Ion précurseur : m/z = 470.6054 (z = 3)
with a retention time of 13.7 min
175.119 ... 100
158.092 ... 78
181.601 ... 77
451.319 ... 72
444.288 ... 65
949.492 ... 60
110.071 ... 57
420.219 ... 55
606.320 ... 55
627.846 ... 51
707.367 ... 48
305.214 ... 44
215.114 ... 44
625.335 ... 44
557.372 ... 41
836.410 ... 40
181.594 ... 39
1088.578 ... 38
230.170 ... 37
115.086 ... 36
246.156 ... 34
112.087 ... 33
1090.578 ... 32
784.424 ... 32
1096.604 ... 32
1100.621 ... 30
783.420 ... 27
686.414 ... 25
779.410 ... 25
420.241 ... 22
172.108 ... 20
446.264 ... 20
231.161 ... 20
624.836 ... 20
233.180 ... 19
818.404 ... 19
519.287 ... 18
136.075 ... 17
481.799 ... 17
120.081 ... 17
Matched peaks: 112.087 (immonium R-NH3); 158.092 (y1-NH3); 175.119 (y1); 215.114 (y2-NH3); 231.161 (b1 2+); 305.214 (cleaved tag); 420.219 (y4); 446.264 (b5 2+); 519.287 (y5); 557.372 (b2-NH3); 606.320 (y6); 686.414 (b3-NH3); 707.367 (y7); 818.404 (y8-H2O); 836.410 (y8); 949.492 (y9)
Suggested sequence: (+304.21)-RLETSVSTGR
Assignment confidence: very high, 99%
Modified residues: a TMTpro tag on the N-terminus; Molecular formula: C52[13C]7H105N17[15N]2O20; Calculated mass: 1408.7959 Da; Precursor error: -1.1 ppm; Intensity explained: 45%; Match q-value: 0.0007; Organism: Mus musculus; Observed mass: 1408.794 Da; Residues the ladder does not order: S7-G9

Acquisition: Sample origin: Mus musculus. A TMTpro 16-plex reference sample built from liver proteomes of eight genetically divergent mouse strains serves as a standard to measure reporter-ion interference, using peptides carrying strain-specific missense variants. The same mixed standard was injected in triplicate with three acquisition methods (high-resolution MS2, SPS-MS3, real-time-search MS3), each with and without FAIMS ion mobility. Mouse liver proteins digested with trypsin, peptides labelled with TMTpro 16-plex, pooled 1:1 across channels, C18 SPE; Orbitrap Eclipse LC-MS with hrMS2, SPS-MS3 or RTS-MS3 acquisition, with or without FAIMS. Sample details: material: liver; mixed channels: liver from 8 mouse strains (129S1/SvImJ, A/J, C57BL/6J, CAST/EiJ, NOD/ShiLtJ, NZO/HlLtJ, PWK/PhJ, WSB/EiJ). Digestion enzyme: trypsin. Instrument and fragmentation method: Orbitrap Eclipse, HCD.